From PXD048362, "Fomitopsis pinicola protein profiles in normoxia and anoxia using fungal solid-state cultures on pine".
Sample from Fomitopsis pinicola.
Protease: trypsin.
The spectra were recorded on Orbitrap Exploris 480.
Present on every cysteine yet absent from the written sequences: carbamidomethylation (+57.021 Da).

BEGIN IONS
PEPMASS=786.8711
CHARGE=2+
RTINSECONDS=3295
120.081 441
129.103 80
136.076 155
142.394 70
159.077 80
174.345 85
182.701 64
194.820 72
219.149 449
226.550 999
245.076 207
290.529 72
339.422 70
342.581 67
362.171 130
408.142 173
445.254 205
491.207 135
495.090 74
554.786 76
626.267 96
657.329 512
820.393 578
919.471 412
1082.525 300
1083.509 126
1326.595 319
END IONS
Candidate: FVDEYVYPDAQAR (confidence 99%)
PTMs: none | Chemical formula: C72H101N17O23 | Calculated monoisotopic mass: 1571.7256 Da | Error: +1.3 ppm | Bonds covered: 7 of 12 | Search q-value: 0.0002 | Protein: Cytochrome b5 heme-binding domain-containing protein (FOMPIDRAFT_1138891, S8ERQ4) | Measured neutral mass: 1571.728 Da | Order taken from the database: F1-V2, P8-D9, A10-R13
Ions assigned: 445.25 y4; 657.33 y6; 820.39 y7; 919.47 y8; 1082.53 y9; 1326.60 y11; 362.17 b3; 491.21 b4; 219.15 a2; 245.08 internal DE; 408.14 internal DEY; 120.08 imm(F); 136.08 imm(Y)